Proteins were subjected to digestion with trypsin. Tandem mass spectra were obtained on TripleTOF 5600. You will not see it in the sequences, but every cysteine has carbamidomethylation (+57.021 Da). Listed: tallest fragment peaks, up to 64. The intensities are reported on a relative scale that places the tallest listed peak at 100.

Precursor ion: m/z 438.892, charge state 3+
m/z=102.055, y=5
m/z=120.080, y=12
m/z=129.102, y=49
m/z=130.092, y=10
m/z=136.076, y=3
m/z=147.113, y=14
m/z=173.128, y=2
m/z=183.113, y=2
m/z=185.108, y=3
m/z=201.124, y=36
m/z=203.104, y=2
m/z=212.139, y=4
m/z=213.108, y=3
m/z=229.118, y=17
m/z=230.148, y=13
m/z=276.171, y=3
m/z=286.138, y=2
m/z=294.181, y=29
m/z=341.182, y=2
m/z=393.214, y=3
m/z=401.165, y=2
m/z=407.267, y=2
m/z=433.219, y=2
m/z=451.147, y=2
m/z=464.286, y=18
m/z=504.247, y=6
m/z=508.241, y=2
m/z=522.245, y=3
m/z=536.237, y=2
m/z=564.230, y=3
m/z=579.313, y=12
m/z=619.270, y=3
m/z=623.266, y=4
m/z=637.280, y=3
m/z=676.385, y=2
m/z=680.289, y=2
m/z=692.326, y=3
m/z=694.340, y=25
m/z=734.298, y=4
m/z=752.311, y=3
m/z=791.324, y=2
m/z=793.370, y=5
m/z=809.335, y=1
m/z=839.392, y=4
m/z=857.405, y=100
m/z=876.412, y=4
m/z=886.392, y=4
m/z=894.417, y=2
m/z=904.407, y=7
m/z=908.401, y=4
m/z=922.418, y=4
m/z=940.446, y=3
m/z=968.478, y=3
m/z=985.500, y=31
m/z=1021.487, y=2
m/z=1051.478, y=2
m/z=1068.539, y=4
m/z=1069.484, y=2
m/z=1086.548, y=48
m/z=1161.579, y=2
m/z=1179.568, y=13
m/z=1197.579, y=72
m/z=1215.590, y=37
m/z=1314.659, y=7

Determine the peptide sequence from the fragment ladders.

Precursor m/z 438.892 at 3+ works out to 1313.654 Da neutral mass.

y-ion series, C-terminus onward, starting at 19.018 (water plus a proton):
y1 147.113: +128.095 = K
y2 294.181: +147.068 = F
y3 407.267: +113.086 = L/I
y4 464.286: +57.019 = G
y5 579.313: +115.027 = D
y6 694.340: +115.027 = D
y7 857.405: +163.065 = Y
y8 985.500: +128.095 = K
y9 1086.548: +101.048 = T
y10 1215.590: +129.042 = E
Step from the last y ion to MH+: 99.07 = V

b series read N-terminus first; origin at a proton (1.007):
b2 229.118: +228.111 = tentatively D + L/I, or E + V, or M + P, order unknown
b? 908.401: +679.283 = an open gap
b? 1021.487: +113.086 = L/I
Difference between MH+ less water and the last b ion: 275.16 = tentatively F + K, order unknown

Sequence matched: VETKYDDGIFK (theoretical mass 1313.650 Da). The ladders do not distinguish L from I.

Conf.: 99%
Matched peaks: imm(E) at 102.055, imm(F) at 120.080, y1-H2O+ at 129.102, imm(Y) at 136.076, y1+ at 147.113, a2+ at 201.124, int(TK-H2O) at 212.139, b2+ at 229.118, int(TK) at 230.148, y2-H2O+ at 276.171, int(DGI) at 286.138, y2+ at 294.181, int(TKY) at 393.214, int(DDGI) at 401.165, y3+ at 407.267, prec-NH3+++ at 433.219, int(YDDG) at 451.147, y4+ at 464.286, int(TKYD) at 508.241, y5+ at 579.313, y6+ at 694.340, y7-H2O+ at 839.392, y7+ at 857.405, b8+ at 908.401, y8-NH3+ at 968.478, y8+ at 985.500, b9+ at 1021.487, y9-H2O+ at 1068.539, y9+ at 1086.548, y10-H2O+ at 1197.579, y10+ at 1215.590, prec+ at 1314.659